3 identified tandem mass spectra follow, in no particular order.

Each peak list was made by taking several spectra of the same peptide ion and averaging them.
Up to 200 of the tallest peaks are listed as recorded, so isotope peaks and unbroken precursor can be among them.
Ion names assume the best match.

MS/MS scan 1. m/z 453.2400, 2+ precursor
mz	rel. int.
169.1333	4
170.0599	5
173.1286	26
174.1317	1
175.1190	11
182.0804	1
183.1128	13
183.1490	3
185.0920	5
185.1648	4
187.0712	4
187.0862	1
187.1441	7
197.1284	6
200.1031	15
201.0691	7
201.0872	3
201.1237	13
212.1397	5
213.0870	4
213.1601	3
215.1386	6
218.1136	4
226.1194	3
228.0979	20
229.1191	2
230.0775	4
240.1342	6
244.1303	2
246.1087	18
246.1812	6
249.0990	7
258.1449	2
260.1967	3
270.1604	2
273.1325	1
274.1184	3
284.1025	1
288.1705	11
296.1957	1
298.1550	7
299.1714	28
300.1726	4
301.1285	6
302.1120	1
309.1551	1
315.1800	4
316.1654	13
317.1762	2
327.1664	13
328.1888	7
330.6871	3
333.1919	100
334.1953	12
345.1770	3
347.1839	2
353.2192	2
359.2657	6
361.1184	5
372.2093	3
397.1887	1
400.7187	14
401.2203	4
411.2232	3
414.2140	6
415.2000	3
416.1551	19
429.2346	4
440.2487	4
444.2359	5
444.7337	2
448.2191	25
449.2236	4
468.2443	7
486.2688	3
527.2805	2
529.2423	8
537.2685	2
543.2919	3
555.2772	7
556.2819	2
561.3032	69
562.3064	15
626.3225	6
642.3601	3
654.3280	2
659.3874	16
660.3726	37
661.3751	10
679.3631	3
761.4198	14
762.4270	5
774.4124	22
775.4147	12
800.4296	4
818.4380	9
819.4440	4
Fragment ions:
333.1919 → y2 +WK
448.2191 → y3 +D
561.3032 → y4 +L
660.3726 → y5 +V
330.6871 → y5(2+)
761.4198 → y6 +T
818.4380 → y7 +G
246.1087 → b3 +SGT
345.1770 → b4 +V
315.1800 → y2-H2O
316.1654 → y2-NH3
543.2919 → y4-H2O
642.3601 → y5-H2O
372.2093 → y6-H2O(2+)
800.4296 → y7-H2O
400.7187 → y7-H2O(2+)
228.0979 → b3-H2O
327.1664 → b4-H2O
440.2487 → b5-H2O
555.2772 → b6-H2O
218.1136 → a3
317.1762 → a4
444.2359 → precursor-H2O(2+)
173.1286 → TV-CO internal
183.1128 → TV-H2O internal
185.1648 → VL-CO internal
201.1237 → TV internal
213.1601 → VL internal
229.1191 → LD internal
240.1342 → GTV-H2O internal
258.1449 → GTV internal
274.1184 → DW-CO internal
302.1120 → DW internal
328.1888 → VLD internal
415.2000 → LDW internal
429.2346 → TVLD internal
174.1317 → TV-CO internal M+1
334.1953 → y2 M+1
401.2203 → y7-H2O(2+) M+1
444.7337 → precursor-H2O(2+) M+1
449.2236 → y3 M+1
556.2819 → b6-H2O M+1
562.3064 → y4 M+1
661.3751 → y5 M+1
762.4270 → y6 M+1
819.4440 → y7 M+1
ID: SGTVLDWK
Confidence in the match: confident
Chemical formula: C41H64N10O13

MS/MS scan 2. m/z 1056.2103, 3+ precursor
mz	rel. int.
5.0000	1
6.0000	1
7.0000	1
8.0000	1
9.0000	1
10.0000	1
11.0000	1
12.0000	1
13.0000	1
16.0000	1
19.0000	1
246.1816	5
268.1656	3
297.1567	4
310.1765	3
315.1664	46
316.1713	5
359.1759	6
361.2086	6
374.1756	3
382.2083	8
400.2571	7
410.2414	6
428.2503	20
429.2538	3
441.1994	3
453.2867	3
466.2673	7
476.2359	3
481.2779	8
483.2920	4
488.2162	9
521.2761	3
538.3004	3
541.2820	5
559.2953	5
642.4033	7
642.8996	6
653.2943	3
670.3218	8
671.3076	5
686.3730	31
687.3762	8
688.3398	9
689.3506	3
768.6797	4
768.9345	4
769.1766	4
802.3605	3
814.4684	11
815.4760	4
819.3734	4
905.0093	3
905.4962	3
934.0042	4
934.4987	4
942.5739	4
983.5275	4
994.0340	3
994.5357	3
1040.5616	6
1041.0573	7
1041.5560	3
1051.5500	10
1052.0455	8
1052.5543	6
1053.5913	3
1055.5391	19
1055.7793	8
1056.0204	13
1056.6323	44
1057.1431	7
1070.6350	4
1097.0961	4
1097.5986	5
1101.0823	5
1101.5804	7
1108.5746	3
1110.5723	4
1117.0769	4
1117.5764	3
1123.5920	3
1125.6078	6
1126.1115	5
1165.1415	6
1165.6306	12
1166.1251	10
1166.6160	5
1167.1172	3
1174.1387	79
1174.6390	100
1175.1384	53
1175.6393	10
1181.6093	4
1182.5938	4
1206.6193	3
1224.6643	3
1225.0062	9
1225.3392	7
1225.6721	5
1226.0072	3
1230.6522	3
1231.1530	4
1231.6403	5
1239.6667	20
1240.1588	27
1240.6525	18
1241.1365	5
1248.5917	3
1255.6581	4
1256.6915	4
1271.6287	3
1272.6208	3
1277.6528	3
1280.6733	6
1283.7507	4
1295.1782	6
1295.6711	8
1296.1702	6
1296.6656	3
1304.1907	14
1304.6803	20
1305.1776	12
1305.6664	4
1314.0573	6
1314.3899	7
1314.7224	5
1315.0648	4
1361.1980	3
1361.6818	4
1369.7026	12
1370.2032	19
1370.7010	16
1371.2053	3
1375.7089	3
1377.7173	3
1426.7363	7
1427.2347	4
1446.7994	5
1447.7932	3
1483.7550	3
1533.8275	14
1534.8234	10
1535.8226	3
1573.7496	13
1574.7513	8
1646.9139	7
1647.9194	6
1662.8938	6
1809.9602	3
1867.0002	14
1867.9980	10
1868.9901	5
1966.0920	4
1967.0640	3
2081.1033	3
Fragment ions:
246.1816 → y2 +VK
361.2086 → y3 +D
476.2359 → y4 +D
686.3730 → y6 +PL
814.4684 → y7 +K
942.5739 → y8 +K
1070.6350 → y9 +Q
1283.7507 → y11 +NV
1446.7994 → y12 +Y
1533.8275 → y13 +S
1646.9139 → y14 +L
1809.9602 → y15 +Y
905.4962 → y15(2+)
1867.0002 → y16 +G
934.0042 → y16(2+)
1966.0920 → y17 +V
983.5275 → y17(2+)
2081.1033 → y18 +N(deam)
1426.7363 → y25(2+)
1483.7550 → y26(2+) +N
315.1664 → b3 +SIN
428.2503 → b4 +L
559.2953 → b5 +M
688.3398 → b6 +E
819.3734 → b7 +M
1241.1365 → b22(2+)
1053.5913 → y9-NH3
1165.6306 → y21-H2O(2+)
1361.1980 → y24-H2O(2+)
1361.6818 → y24-NH3(2+)
297.1567 → b3-H2O
410.2414 → b4-H2O
541.2820 → b5-H2O
670.3218 → b6-H2O
671.3076 → b6-NH3
400.2571 → a4
268.1656 → PGL internal
359.1759 → NLM internal
374.1756 → LME internal
441.1994 → PLDD internal
488.2162 → NLME internal
316.1713 → b3 M+1
429.2538 → b4 M+1
687.3762 → y6 M+1
689.3506 → b6 M+1
815.4760 → y7 M+1
934.4987 → y16(2+) M+1
1166.1251 → y21-H2O(2+) M+1
1166.6160 → y21-H2O(2+) M+2
1167.1172 → y21-H2O(2+) M+3
1427.2347 → y25(2+) M+1
1447.7932 → y12 M+1
1534.8234 → y13 M+1
1535.8226 → y13 M+2
1647.9194 → y14 M+1
1867.9980 → y16 M+1
1868.9901 → y16 M+2
1967.0640 → y17 M+1
ID: SINLMEMPGLN(deam)VGYLSYNVQKKPLDDVK
Confidence in the match: confident
Chemical formula: C141H228N34O44S2

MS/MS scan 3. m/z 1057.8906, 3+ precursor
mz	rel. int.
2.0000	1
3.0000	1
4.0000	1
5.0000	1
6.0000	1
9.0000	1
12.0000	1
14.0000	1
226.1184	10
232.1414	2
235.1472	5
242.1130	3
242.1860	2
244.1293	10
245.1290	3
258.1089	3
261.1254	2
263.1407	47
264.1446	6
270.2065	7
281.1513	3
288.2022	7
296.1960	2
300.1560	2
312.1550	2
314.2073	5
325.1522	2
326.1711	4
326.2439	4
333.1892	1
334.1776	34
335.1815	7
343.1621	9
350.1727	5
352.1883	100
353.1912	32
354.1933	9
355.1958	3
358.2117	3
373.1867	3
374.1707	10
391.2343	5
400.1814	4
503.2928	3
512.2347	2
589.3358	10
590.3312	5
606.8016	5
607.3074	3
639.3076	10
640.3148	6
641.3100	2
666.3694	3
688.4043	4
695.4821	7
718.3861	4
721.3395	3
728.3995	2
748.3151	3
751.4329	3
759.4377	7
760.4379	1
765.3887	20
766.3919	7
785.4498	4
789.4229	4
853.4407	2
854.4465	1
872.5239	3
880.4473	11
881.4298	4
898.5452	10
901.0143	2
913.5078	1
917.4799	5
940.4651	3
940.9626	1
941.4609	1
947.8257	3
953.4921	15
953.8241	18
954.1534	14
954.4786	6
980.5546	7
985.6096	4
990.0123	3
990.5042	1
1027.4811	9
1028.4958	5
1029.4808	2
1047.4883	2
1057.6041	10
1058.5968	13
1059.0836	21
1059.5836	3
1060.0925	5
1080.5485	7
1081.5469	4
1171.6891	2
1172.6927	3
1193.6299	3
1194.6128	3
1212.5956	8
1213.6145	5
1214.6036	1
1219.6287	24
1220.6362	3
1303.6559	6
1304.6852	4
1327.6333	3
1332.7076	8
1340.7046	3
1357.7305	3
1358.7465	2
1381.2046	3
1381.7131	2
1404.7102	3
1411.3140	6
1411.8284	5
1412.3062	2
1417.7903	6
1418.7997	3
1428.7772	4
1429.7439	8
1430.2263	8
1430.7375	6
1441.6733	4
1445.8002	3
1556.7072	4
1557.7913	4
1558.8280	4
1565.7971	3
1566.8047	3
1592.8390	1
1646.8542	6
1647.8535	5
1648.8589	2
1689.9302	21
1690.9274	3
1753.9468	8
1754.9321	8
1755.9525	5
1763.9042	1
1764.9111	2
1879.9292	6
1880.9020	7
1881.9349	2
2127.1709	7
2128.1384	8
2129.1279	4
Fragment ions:
288.2022 → y2 +LR
765.3887 → y6
1027.4811 → y8 +FN(deam)
1212.5956 → y10 +GK
606.8016 → y10(2+)
1327.6333 → y11 +N(deam)
1441.6733 → y12 +N
721.3395 → y12(2+)
1556.7072 → y13 +D
1879.9292 → y16 +PLL
940.4651 → y16(2+)
990.0123 → y17(2+) +V
1332.7076 → y24(2+)
1381.2046 → y25(2+) +P
1429.7439 → y26(2+) +P
953.4921 → y26(3+)
314.2073 → b3 +SII
666.3694 → b7
1194.6128 → y10-H2O
296.1960 → b3-H2O
2127.1709 → b21-H2O
2128.1384 → b21-NH3
607.3074 → y10(2+) M+1
766.3919 → y6 M+1
940.9626 → y16(2+) M+1
941.4609 → y16(2+) M+2
953.8241 → y26(3+) M+1
954.1534 → y26(3+) M+2
954.4786 → y26(3+) M+3
990.5042 → y17(2+) M+1
1028.4958 → y8 M+1
1213.6145 → y10 M+1
1214.6036 → y10 M+2
1381.7131 → y25(2+) M+1
1430.2263 → y26(2+) M+1
1430.7375 → y26(2+) M+2
1880.9020 → y16 M+1
1881.9349 → y16 M+2
2129.1279 → b21-NH3 M+1
ID: SIIPPGTTLLAEVPLLDNN(deam)GKFN(deam)GQYELR
Confidence in the match: confident
Chemical formula: C143H227N35O46

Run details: The origin of the sample is Escherichia coli. MS2 fragmentation method: HCD.